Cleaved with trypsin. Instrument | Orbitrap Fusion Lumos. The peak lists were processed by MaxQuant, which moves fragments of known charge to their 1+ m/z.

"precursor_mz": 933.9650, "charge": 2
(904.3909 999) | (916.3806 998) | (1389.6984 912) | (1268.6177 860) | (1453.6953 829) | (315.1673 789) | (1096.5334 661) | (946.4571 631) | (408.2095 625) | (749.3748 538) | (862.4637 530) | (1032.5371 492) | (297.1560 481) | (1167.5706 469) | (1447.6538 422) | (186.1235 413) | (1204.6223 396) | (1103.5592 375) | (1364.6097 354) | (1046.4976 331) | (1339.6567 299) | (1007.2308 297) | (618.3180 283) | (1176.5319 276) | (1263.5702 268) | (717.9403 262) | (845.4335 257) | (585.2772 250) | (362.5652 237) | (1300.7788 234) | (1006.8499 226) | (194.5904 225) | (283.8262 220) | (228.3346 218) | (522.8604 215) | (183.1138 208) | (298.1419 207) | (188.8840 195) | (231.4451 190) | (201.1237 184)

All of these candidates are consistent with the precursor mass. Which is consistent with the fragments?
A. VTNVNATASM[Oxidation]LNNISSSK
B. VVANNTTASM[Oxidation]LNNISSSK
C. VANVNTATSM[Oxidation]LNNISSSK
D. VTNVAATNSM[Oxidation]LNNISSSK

A, which is VTNVNATASM[Oxidation]LNNISSSK. Number of matched b and y ions: 10 for A, 6 for B, 5 for C and 7 for D.

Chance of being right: 0.99
Ions assigned:
m/z 183.1138: b2-H2O
m/z 201.1237: b2
m/z 297.1560: b3-H2O
m/z 298.1419: b3-NH3
m/z 315.1673: b3
m/z 408.2095: y4
m/z 749.3748: y7
m/z 845.4335: y8-NH3
m/z 862.4637: y8
m/z 1032.5371: y10-CH4SO
m/z 1096.5334: y10
m/z 1167.5706: y11
m/z 1204.6223: y12-CH4SO
m/z 1268.6177: y12
m/z 1339.6567: y13
m/z 1389.6984: y14-CH4SO
m/z 1453.6953: y14